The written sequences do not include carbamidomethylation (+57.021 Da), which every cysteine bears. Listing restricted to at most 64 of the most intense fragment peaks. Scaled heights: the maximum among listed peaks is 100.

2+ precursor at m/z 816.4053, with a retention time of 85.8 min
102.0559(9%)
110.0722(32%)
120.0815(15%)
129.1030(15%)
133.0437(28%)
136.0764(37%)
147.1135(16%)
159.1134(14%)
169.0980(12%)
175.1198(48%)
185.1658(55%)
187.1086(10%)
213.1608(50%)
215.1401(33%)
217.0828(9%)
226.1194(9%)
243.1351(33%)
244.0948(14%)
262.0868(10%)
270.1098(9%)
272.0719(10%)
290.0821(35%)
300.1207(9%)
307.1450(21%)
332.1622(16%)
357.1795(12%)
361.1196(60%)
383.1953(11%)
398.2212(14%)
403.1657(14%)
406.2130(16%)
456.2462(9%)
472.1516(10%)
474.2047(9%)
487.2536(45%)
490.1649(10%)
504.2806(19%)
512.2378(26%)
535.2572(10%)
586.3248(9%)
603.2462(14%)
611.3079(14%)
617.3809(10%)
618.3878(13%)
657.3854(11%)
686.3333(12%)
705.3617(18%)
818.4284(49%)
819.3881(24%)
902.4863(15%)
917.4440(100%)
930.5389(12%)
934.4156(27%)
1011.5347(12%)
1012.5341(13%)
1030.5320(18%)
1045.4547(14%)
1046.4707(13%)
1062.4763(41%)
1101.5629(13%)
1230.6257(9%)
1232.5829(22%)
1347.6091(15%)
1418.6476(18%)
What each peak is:
* 185.1658 = a2
* 213.1608 = b2
* 175.1198 = y1
* 487.2536 = y4-NH3
* 1062.4763 = y9
* 934.4156 = y8
* 819.3881 = y7
* 1232.5829 = y11
* 504.2806 = y4
* 1418.6476 = y13
* 1347.6091 = y12
* 244.0948 = int ADG
* 1045.4547 = y9-NH3
* 357.1795 = int IQD
* 456.2462 = b5
* 102.0559 = E immonium
Peptide call: VLADGIQDAEDLSER picked at isotope +1 - strong, 90%
Modifications: none
Molecular formula: C67H111N19O28
Monoisotopic mass: 1629.7846 Da
Share of listed intensity explained: 32%
Precursor neutral mass: 1630.796 Da (M+1 peak)
Likely interfering peptide: LECEALPDGLEVCK, charge 2, m/z 816.88; its peaks: y1 147.1135, b2 243.1351, y2 307.1450, b3 403.1657, y3 406.2130, y4 535.2572, b5 603.2462, y6 705.3617, y8 917.4440, y9 1030.5320, y10 1101.5629

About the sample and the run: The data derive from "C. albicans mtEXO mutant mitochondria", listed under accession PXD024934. Sampled organism(s): Candida albicans. Sample conditions: material: isolated mitochondria; extract: FASP trypsin digest. enzyme=trypsin. Note that the data were acquired on LTQ Orbitrap Elite with HCD fragmentation.